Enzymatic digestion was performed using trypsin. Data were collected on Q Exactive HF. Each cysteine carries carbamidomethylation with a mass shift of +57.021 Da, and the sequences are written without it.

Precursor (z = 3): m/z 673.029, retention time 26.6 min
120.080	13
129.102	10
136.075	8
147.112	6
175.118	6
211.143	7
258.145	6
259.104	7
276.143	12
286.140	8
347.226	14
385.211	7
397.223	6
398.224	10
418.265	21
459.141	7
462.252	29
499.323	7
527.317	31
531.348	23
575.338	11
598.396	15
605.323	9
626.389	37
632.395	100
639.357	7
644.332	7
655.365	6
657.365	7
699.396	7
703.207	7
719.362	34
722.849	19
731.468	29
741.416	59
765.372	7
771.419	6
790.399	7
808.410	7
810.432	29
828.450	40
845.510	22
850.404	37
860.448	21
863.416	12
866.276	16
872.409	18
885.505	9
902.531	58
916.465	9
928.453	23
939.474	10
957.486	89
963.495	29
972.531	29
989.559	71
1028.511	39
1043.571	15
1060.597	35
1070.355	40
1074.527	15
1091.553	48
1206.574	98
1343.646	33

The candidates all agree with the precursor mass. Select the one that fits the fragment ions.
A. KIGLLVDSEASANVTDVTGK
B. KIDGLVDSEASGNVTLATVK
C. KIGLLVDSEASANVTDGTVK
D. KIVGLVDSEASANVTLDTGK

KIDGLVDSEASGNVTLATVK (B). Matches (b and y ions) = 2 for A, 16 for B, 3 for C and 1 for D.

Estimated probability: 99%
What each peak is:
- y6, 632.40
- b9, 957.49
- y10, 989.56
- b7, 741.42
- y9, 902.53
- b8, 828.45
- b10, 1028.51
- b6, 626.39
- y11, 1060.60
- b5, 527.32
- b8-H2O, 810.43
- y10-NH3, 972.53
- y7, 731.47
- y5, 531.35
- y8, 845.51
- y4, 418.27
- y11-NH3, 1043.57
- y3, 347.23
- b9-H2O, 939.47
- y1-H2O, 129.10
- y9-NH3, 885.51
- internal-IDG, 286.14
- a5, 499.32
- internal-SGN, 259.10
- y1, 147.11